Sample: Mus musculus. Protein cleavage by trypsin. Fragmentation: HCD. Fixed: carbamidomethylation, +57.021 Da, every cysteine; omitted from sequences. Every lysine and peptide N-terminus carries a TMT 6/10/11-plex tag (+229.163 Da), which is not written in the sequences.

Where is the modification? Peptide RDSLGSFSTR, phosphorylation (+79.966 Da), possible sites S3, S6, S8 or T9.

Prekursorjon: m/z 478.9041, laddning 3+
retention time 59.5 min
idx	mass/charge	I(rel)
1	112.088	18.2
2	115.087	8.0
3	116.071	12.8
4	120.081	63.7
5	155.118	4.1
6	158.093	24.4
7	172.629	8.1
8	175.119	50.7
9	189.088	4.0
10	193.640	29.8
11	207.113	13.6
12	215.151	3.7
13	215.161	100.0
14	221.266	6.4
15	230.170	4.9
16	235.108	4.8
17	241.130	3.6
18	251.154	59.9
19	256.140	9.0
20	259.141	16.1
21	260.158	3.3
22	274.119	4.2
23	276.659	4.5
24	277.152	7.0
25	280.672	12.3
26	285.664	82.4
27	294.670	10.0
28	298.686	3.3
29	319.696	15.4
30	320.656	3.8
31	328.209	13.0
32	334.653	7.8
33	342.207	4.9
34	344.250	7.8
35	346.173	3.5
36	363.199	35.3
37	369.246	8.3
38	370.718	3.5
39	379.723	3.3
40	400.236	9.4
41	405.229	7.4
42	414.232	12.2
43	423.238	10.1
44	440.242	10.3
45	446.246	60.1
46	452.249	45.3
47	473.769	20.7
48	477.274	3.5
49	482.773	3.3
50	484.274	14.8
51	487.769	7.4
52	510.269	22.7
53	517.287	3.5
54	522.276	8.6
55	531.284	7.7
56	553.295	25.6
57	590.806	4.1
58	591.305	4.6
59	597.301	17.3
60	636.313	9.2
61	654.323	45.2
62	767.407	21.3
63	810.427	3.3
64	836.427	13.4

The evidence from y5 at 597.301, y6 at 654.323 and y7 at 767.407 fits S3 and not S6. The ions y3 at 363.199, y4 at 510.269 and y6 at 654.323 fit S3 and not S8. The modification must be on S3, not on T9, to fit y3 at 363.199, y4 at 510.269 and y6 at 654.323. The modification lies on S3, hence RDS[Phospho]LGSFSTR.

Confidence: secure
Interpreted peaks:
* 112.088 = Imm-R-17
* 120.081 = Imm-F
* 158.093 = y1-17
* 175.119 = y1
* 189.088 = internal ST
* 193.640 = b1^2
* 207.113 = internal SF-28
* 230.170 = whole tag
* 235.108 = internal SF
* 251.154 = b2^2
* 259.141 = y2-17
* 285.664 = b3-98^2
* 334.653 = b3^2
* 342.207 = b4-98^2
* 346.173 = y3-17
* 363.199 = y3
* 370.718 = b5-98^2
* 414.232 = b6-98^2
* 446.246 = prec-98^3
* 484.274 = b2-17
* 487.769 = b7-98^2
* 510.269 = y4
* 531.284 = b8-98^2
* 597.301 = y5
* 636.313 = y6-18
* 654.323 = y6
* 767.407 = y7
* 836.427 = y8-98